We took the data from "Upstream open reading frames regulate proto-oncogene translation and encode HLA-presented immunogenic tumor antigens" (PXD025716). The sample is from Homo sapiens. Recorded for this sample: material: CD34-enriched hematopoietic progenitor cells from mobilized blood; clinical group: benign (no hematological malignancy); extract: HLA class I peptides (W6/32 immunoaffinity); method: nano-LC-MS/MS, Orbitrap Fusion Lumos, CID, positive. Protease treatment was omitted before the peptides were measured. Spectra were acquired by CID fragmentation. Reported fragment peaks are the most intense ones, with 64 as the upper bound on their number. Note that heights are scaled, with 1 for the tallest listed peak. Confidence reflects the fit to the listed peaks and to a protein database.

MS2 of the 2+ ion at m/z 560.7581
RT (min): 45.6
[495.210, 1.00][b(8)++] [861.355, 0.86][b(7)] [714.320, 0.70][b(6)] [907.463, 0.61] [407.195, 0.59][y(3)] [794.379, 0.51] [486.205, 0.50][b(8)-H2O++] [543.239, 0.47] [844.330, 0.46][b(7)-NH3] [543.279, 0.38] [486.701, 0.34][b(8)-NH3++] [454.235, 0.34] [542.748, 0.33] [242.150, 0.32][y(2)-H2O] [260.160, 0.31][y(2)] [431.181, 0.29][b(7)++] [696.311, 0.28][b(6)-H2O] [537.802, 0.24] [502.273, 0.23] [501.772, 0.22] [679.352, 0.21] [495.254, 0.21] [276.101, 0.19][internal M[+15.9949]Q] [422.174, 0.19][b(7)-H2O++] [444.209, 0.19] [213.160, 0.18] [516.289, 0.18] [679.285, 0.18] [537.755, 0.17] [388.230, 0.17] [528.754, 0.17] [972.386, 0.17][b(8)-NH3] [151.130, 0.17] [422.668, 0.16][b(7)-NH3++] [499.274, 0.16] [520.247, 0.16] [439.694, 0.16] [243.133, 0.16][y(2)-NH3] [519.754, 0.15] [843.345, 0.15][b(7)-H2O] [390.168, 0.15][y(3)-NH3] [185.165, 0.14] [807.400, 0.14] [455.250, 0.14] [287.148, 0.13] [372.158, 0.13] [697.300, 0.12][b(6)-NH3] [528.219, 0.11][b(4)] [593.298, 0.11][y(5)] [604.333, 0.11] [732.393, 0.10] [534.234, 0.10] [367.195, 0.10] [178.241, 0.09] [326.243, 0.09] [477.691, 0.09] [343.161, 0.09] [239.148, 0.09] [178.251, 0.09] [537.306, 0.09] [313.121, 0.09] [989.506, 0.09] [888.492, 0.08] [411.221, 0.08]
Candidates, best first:
- QHFDSVM[+15.9949]QL (99%)
Modified residues: oxidation on M7
Calculated monoisotopic mass: 1119.5019 Da
Bonds covered: 4 of 8
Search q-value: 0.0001
Source protein: MOB kinase activator 1A (MOB1A, Q9H8S9)
Position in protein: 165-173
Neutral mass: 1119.502 Da
Residues the ladder does not order: Q1-D4, S5-V6